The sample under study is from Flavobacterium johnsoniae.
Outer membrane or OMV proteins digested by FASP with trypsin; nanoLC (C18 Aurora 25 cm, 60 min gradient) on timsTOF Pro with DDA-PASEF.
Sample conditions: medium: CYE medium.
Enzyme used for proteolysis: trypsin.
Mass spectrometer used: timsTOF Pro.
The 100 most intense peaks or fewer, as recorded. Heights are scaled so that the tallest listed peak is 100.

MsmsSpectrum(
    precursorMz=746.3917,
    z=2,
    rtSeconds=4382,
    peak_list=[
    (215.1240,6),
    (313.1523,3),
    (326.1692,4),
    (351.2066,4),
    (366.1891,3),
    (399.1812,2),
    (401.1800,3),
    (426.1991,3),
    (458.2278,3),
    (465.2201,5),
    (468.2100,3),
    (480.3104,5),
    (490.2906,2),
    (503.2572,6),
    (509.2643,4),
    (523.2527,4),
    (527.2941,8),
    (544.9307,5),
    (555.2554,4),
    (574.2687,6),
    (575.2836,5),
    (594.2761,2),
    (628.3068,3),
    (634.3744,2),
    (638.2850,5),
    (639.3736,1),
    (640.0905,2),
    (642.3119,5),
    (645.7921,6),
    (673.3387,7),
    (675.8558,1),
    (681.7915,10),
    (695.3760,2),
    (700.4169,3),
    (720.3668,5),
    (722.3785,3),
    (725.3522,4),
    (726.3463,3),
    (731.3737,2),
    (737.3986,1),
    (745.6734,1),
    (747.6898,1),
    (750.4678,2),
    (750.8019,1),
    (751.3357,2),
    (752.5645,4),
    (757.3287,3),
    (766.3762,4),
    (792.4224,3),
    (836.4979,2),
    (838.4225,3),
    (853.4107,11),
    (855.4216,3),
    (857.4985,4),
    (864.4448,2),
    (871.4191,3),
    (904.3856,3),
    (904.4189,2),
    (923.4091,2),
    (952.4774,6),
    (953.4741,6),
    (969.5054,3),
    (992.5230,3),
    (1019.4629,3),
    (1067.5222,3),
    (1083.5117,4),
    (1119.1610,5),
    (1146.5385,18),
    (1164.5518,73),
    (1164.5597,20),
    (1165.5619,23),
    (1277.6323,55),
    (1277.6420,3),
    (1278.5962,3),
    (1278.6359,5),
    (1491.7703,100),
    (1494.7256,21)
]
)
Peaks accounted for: 523.2527 -> y4, 638.2850 -> y5 +D, 766.3762 -> y6 +K, 853.4107 -> y7 +S, 952.4774 -> y8 +V, 1164.5518 -> y10 +PD, 1277.6420 -> y11 +I, 639.3736 -> b6, 673.3387 -> b12^2+, 1146.5385 -> y10-18, 574.2687 -> y10-17^2+, 836.4979 -> b8-18, 1067.5222 -> b10-17, 1491.7703 -> prec, 642.3119 -> PDVSKD internal, 953.4741 -> y8 isotope, 1165.5619 -> y10 isotope
Sequence: TIIPDVSKDDFNK
Confidence: 0.99
Calculated mass: 1490.7617 Da | Precursor mass error: +4.8 ppm | Explained intensity: 49% | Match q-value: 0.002 | Precursor neutral mass: 1490.769 Da | Specificity: one end was not made by the enzyme | Order not shown by the fragments: T1-I2, P4-D5, D10-N12